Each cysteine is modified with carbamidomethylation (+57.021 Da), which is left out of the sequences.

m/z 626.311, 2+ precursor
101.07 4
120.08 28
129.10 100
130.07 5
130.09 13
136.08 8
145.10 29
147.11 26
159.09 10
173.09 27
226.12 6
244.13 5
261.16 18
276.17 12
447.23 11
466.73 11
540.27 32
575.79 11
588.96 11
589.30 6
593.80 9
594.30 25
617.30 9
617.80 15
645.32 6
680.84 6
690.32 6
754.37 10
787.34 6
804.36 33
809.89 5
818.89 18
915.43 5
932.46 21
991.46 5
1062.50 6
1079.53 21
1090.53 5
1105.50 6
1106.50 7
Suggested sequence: TAFKNNEWNK
Probability correct: 99%
Chemical formula: C56H82N16O17 | Calculated mass: 1250.6044 Da | Cleavages seen: 8 of 9 | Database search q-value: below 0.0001
Labelled peaks: 147.11 [y1] | 261.16 [y2] | 447.23 [y3] | 690.32 [y5] | 804.36 [y6] | 932.46 [y7] | 466.73 [y7^2] | 1079.53 [y8] | 540.27 [y8^2] | 575.79 [y9^2] | 173.09 [b2] | 991.46 [b8] | 1105.50 [b9] | 129.10 [y1-18] | 130.09 [y1-17] | 244.13 [y2-17] | 787.34 [y6-17] | 915.43 [y7-17] | 1062.50 [y8-17] | 145.10 [a2] | 617.30 [p-18^2] | 617.80 [p-17^2] | 276.17 [internal FK] | 120.08 [Imm-F] | 159.09 [Imm-W]

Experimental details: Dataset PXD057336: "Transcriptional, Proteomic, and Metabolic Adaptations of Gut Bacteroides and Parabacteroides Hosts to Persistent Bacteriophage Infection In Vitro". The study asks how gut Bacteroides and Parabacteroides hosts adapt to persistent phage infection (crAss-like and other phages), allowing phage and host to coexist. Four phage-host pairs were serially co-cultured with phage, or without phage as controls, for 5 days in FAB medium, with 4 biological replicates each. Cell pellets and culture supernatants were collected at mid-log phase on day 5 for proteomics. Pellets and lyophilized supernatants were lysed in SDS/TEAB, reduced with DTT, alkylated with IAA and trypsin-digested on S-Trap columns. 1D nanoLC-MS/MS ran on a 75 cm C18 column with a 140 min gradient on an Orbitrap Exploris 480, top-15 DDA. The digesting enzyme was trypsin. Spectra were acquired by HCD fragmentation; the instrument was Orbitrap Exploris 480.